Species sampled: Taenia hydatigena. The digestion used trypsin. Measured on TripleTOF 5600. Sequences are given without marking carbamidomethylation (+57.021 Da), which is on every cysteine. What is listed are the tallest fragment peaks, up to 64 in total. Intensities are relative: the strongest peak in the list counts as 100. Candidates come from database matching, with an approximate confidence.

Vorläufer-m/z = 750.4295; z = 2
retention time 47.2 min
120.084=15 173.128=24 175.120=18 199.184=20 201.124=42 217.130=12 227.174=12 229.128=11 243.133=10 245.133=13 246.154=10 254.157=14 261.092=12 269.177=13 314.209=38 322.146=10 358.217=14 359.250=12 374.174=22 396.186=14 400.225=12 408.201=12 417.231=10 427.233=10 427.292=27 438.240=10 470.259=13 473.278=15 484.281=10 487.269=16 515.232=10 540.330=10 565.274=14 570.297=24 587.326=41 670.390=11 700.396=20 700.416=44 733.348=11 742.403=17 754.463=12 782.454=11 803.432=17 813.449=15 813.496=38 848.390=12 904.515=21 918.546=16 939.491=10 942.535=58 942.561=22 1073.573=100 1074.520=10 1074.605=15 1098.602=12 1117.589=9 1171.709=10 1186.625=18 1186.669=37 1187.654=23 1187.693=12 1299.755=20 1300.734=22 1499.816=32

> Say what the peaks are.
173.128 (a2), 175.120 (y1), 201.124 (b2), 227.174 (int(II)), 229.128 (y2-NH3), 243.133 (int(EL)), 245.133 (int(IM)), 246.154 (y2), 261.092 (int(ME)), 314.209 (b3), 358.217 (int(IIM)), 374.174 (int(IME)), 427.292 (b4), 470.259 (int(ELIN)), 473.278 (y4), 540.330 (b5-H2O), 570.297 (y5-NH3), 587.326 (y5), 700.416 (y6), 782.454 (b7-H2O), 813.496 (y7), 942.535 (y8), 1073.573 (y9), 1186.669 (y10), 1299.755 (y11)

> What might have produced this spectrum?
TVIIMELINNIAR, 99%

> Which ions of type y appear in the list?
y1, y2, y4, y5, y6, y7, y8, y9, y10 and y11.